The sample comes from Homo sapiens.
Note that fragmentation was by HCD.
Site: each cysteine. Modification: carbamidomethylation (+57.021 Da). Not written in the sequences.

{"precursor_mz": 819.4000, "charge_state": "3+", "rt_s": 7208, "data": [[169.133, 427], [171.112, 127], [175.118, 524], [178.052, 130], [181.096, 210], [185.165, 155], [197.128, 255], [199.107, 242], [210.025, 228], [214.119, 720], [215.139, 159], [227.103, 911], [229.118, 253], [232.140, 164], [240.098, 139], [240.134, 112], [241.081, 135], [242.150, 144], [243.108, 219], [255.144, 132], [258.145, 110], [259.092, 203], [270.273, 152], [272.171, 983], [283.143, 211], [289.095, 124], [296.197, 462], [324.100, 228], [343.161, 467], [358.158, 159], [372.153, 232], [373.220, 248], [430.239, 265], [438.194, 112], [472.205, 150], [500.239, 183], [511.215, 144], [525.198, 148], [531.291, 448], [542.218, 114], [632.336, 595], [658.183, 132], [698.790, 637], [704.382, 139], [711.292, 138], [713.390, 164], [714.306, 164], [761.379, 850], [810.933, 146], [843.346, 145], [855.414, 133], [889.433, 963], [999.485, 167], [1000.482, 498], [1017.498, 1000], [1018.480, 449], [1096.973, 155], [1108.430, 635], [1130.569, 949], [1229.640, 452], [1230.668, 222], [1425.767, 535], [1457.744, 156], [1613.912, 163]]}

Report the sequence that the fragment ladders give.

The 3+ precursor at m/z 819.4000 corresponds to a neutral mass of 2455.178 Da.

y-ion series, C-terminus onward, starting at 19.018 (water plus a proton):
y1 175.118: +156.100 = R
y2 272.171: +97.053 = P
y3 373.220: +101.049 = T
y4 430.239: +57.019 = G
y5 531.291: +101.052 = T
y6 632.336: +101.045 = T
y7 761.379: +129.043 = E
y8 889.433: +128.054 = Q
y9 1017.498: +128.065 = Q
y10 1130.569: +113.071 = L/I
y11 1229.640: +99.071 = V
y13 1425.767: +196.127 = possibly P + V
Subtracting the last y ion from MH+: 1030.42 = residues left unassigned

b series, read from the N-terminus, beginning at a proton (1.007):
b2 214.119: +213.112 = possibly G + R, or N + V
b3 343.161: +129.042 = E
b4 472.205: +129.044 = E
b6 714.306: +242.101 = possibly N + Q
b7 843.346: +129.040 = E

Given the precursor mass, the b ion at 843.346 and the y ion at 1425.767 break bonds that are 188.08 apart: possibly G + M, or S + T

These steps get as far as [213.112]EE[242.101]E[188.08][196.127]VLQQETTGTPR, leaving the gaps open. Any L could be I.

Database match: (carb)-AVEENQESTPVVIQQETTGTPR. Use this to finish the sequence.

213.112: (carb)-AV, 213.111 by calculation
242.101: NQ, 242.102 by calculation
188.08: ST, 188.080 by calculation
196.127: PV, 196.121 by calculation
Peptide mass: 2455.183 Da (calculated).

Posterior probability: 0.99
Peak identities:
| m/z | ion |
|---|---|
| 169.133 | PV-CO internal |
| 171.112 | TP-CO internal |
| 175.118 | y1 |
| 181.096 | TP-H2O internal |
| 197.128 | PV internal |
| 199.107 | TP internal |
| 214.119 | b2 |
| 229.118 | VE internal |
| 241.081 | EE-H2O internal |
| 242.150 | IQ internal |
| 243.108 | NQ internal |
| 255.144 | y2-NH3 |
| 259.092 | EE internal |
| 272.171 | y2 |
| 296.197 | PVV internal |
| 343.161 | b3 |
| 358.158 | VEE internal |
| 372.153 | ENQ internal |
| 373.220 | y3 |
| 430.239 | y4 |
| 472.205 | b4 |
| 500.239 | y9-H2O^2 |
| 531.291 | y5 |
| 632.336 | y6 |
| 704.382 | y13-H2O^2 |
| 713.390 | y13^2 |
| 714.306 | b6 |
| 761.379 | y7 |
| 843.346 | b7 |
| 889.433 | y8 |
| 999.485 | y9-H2O |
| 1000.482 | y9-NH3 |
| 1017.498 | y9 |
| 1130.569 | y10 |
| 1229.640 | y11 |
| 1425.767 | y13 |